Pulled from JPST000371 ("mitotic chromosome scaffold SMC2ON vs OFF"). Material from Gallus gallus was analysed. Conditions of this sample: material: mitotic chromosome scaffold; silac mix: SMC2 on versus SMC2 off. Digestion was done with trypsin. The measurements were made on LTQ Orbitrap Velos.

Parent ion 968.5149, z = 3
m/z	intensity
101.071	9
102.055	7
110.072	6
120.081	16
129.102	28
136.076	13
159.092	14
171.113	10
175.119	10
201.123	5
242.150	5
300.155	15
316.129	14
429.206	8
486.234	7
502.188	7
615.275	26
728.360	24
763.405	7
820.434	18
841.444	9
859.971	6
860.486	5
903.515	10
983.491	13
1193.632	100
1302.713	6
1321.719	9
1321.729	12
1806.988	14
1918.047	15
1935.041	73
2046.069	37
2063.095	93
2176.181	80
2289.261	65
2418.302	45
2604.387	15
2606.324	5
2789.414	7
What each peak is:
175.119	y1
763.405	y7
820.434	y8
983.491	y9
1193.632	y11
1321.729	y12
859.971	y16++
1935.041	y18
2063.095	y19
2176.181	y20
2289.261	y21
2418.302	y22
2604.387	y23
1302.713	y23++
171.113	b2
300.155	b3
486.234	b4
615.275	b5
728.360	b6
841.444	b7
2046.069	y19-NH3
242.150	int IQ
316.129	int EW
101.071	Imm-Q
102.055	Imm-E
136.076	Imm-Y
159.092	Imm-W
ID: IGEWELIQESGVQLKPLYGPGYTGIR
Probability correct: 0.99
Other possibilities: none found
PTMs: none; Precursor mass error: -0.0 ppm; Share of listed intensity explained: 85%; Bond coverage: 14 of 25; Protein's organism: Gallus gallus; Measured neutral mass: 2902.523 Da